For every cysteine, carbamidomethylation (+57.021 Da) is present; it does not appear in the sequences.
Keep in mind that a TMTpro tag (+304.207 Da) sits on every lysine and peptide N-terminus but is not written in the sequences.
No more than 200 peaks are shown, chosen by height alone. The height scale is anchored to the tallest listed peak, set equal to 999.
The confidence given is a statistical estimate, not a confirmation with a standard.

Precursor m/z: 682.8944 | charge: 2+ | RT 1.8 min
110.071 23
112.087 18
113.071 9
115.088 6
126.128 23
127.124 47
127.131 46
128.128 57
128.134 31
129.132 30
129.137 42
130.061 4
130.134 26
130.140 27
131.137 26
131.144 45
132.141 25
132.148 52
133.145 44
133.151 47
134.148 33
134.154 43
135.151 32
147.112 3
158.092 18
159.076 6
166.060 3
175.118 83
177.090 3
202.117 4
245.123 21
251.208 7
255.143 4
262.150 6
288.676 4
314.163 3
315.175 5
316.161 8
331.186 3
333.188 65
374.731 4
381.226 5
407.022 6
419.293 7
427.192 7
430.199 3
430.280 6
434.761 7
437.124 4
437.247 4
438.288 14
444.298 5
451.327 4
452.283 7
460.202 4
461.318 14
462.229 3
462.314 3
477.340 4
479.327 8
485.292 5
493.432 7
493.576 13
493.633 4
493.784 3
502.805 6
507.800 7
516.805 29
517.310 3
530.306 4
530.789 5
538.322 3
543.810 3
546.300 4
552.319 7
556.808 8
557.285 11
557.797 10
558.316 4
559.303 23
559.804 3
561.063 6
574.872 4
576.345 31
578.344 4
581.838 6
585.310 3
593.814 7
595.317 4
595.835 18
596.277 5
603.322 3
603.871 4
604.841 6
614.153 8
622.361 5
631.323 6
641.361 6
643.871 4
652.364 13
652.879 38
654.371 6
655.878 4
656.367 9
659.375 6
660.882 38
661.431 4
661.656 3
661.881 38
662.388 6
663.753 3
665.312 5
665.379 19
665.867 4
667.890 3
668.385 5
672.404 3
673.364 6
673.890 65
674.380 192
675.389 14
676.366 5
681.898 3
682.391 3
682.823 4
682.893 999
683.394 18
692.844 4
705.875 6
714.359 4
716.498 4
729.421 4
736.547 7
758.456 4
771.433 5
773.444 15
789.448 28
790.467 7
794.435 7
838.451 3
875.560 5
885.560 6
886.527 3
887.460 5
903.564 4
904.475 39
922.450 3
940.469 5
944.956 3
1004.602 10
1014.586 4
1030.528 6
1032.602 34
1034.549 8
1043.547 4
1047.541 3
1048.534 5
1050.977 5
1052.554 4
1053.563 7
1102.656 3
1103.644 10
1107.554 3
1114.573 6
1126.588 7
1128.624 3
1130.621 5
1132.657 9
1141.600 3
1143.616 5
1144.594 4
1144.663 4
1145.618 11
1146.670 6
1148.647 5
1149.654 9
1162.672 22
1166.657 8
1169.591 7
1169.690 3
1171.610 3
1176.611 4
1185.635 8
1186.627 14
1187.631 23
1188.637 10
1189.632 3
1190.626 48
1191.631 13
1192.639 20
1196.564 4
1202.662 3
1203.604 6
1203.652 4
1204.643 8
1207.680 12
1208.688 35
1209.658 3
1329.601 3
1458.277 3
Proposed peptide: RDITLEASR
Conf.: 99%
Modified residues: only the fixed ones; Calculated mass: 1363.7744 Da; Error: -0.1 ppm; Observed mass: 1363.774 Da; Order not shown by the fragments: none
Interpreted peaks:
immonium R-NH3	112.087
reporter ion	126.128
reporter ion	127.124
reporter ion	127.131
reporter ion	128.128
reporter ion	128.134
reporter ion	129.132
reporter ion	129.137
reporter ion	130.134
reporter ion	130.140
reporter ion	131.137
reporter ion	131.144
reporter ion	132.141
reporter ion	132.148
reporter ion	133.145
reporter ion	133.151
reporter ion	134.148
reporter ion	134.154
reporter ion	135.151
y1-NH3	158.092
int. AS	159.076
y1	175.118
y2-NH3	245.123
y2	262.150
y3-H2O	315.175
y3-NH3	316.161
y3	333.188
b5^2	452.283
b1	461.318
y4	462.229
b6-H2O^2	507.800
b6^2	516.805
b6^2 13C	517.310
b7-NH3^2	543.810
b7^2	552.319
b2	576.345
b8^2	595.835
a3	661.431
b3-NH3	672.404
precursor-H2O^2	673.890
precursor-NH3^2	674.380
y6	676.366
precursor^2	682.893
precursor^2 13C	683.394
y7-H2O	771.433
b4-NH3	773.444
y7	789.448
b4	790.467
a5	875.560
b5-H2O	885.560
b5-NH3	886.527
y8-NH3	887.460
b5	903.564
y8	904.475
a6	1004.602
b6-H2O	1014.586
b6	1032.602
b7	1103.644

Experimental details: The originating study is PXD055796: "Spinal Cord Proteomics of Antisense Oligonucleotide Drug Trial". organism=Homo sapiens. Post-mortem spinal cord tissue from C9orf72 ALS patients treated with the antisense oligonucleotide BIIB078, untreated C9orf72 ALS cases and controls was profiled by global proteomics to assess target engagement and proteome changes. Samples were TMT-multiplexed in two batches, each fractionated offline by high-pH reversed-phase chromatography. Sample details: run type: fraction series; material: spinal cord tissue; extract: high-pH reversed-phase peptide fraction; fraction: 60. The digestion used trypsin. The instrument in this experiment was Orbitrap Astral; ions were fragmented by HCD.